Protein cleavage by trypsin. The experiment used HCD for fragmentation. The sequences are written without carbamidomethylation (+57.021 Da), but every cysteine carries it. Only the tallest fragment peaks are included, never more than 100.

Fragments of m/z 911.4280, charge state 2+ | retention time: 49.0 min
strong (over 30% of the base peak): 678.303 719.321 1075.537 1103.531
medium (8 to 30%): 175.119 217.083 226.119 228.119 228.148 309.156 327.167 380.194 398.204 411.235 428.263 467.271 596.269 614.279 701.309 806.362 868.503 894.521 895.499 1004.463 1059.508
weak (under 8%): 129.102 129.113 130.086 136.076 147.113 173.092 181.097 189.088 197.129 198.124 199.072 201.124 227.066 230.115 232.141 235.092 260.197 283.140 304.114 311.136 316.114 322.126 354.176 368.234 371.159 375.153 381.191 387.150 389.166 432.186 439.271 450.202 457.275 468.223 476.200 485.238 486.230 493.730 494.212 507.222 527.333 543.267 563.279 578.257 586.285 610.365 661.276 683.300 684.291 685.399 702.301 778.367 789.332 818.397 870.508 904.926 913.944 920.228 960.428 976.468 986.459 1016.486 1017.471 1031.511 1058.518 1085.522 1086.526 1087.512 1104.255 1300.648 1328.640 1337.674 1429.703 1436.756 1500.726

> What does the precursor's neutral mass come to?
That works out to 1820.841 Da: (m/z − 1.00728) × 2.

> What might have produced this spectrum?
RFCVDQPTVPQTASES
Probability: 99%
Not ruled out: none

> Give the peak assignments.
129.113: a1, 173.092: internal TA, 197.129: internal VP, 198.124: internal QP-CO, 201.124: internal TV, 217.083: y2-H2O, 226.119: internal QP, 230.115: internal QT, 235.092: y2, 304.114: y3-H2O, 309.156: internal QPT-H2O, 322.126: y3, 327.167: internal QPT, 375.153: y4-H2O, 389.166: internal TASE, 398.204: internal PQTA, 476.200: y5-H2O, 485.238: internal PQTAS, 493.730: b8-H2O^2, 494.212: y5, 543.267: b9-H2O^2, 563.279: b4, 614.279: internal PQTASE, 661.276: b5-NH3, 678.303: b5, 701.309: y7-H2O, 702.301: y7-NH3, 719.321: y7, 778.367: a6, 789.332: b6-NH3, 806.362: b6, 818.397: y8, 976.468: a8, 986.459: b8-H2O, 1004.463: b8, 1016.486: y10, 1075.537: a9, 1085.522: b9-H2O, 1086.526: b9-H2O M+1, 1103.531: b9, 1300.648: a11, 1328.640: b11, 1429.703: b12, 1500.726: b13

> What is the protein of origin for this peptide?
B-cell CLL/lymphoma 7 protein family member B (BCL7B, Q9BQE9), residues 187 to 202.

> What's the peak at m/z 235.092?
Ion: y2. m/z: 235.092. Corresponds to the last 2 residues (ES), charge 1+.